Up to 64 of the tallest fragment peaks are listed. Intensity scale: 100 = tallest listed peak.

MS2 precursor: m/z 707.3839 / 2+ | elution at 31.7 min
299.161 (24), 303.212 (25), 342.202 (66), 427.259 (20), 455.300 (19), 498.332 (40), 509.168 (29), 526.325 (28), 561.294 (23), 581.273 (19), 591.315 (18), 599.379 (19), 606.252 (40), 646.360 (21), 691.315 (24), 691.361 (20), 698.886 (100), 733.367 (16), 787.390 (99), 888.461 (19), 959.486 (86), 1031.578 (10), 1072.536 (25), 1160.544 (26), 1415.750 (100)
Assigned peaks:
y2: 303.212
b3: 342.202
b5: 526.325
y4: 561.294
y6: 787.390
y8: 959.486
Sequence: IEVLATPEEERK, 99%
Modified residues: none | Chemical formula: C61H104N16O22 | Monoisotopic mass: 1412.7511 Da | Precursor error: +1.5 ppm | Bonds covered: 6 of 11 | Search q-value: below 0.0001 | Neutral mass: 1412.753 Da

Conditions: The material is from Flavobacterium johnsoniae. The sample: medium: CYE medium. For digestion, trypsin was used. Data acquired on timsTOF Pro.